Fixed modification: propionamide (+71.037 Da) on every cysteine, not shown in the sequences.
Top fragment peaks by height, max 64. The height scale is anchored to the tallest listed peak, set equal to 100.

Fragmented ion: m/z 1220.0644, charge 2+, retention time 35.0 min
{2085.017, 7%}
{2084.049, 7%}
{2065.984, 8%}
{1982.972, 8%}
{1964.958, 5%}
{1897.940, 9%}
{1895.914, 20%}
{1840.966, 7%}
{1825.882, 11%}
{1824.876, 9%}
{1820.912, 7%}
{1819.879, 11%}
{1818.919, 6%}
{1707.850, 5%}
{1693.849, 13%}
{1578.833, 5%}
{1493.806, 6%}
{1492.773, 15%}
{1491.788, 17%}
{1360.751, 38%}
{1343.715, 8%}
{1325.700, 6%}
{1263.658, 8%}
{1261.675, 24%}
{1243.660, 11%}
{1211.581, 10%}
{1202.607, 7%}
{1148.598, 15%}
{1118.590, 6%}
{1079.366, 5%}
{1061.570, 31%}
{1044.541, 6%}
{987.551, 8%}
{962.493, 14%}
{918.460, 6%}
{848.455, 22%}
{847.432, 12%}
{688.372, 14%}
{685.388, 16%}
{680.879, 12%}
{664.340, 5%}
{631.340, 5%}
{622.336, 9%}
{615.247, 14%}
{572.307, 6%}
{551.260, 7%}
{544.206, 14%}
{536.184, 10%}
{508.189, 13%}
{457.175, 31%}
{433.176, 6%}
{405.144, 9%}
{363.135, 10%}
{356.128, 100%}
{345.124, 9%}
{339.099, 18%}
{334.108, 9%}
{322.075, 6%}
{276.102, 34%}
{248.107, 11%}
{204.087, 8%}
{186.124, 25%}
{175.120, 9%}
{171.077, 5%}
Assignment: STGKPTLYNVSLVMSDMASTCY
Confidence: 99%
PTMs: only the fixed ones | Chemical formula: C104H167N25O36S3 | Calculated monoisotopic mass: 2438.1168 Da | Precursor error: -1.0 ppm | Matched intensity: 73% | Order not fixed by the main ion series: S1-T6, C21-Y22
Fragment assignments: y2 = 356.128; b13 = 1360.751; internal-TC = 276.102; y3 = 457.175; b10 = 1061.570; internal-GK = 186.124; b12 = 1261.675; b8 = 848.455; b18 = 1895.914; b14 = 1491.788; b7 = 685.388; b11 = 1148.598; y4 = 544.206; b9 = 962.493; y5 = 615.247; b16 = 1693.849; b16^2 = 847.432; b13^2 = 680.879; internal-TC-28 = 248.107; b17 13C = 1825.882; b12-18 = 1243.660; internal-STC = 363.135; internal-MSD = 334.108; internal-SDMA = 405.144; internal-STC-18 = 345.124; b12-18^2 = 622.336; b17 = 1824.876; b20-18 = 2065.984; b13-17 = 1343.715; b19 = 1982.972; b10-17 = 1044.541; internal-VMSD = 433.176; b6 = 572.307; b2-18 = 171.077; b19-18 = 1964.958; b15 = 1578.833; b12^2 = 631.340; y9 = 1079.366

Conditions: Enzyme used for proteolysis: trypsin. Fragment spectra were generated by HCD and measured on Orbitrap Exploris 240.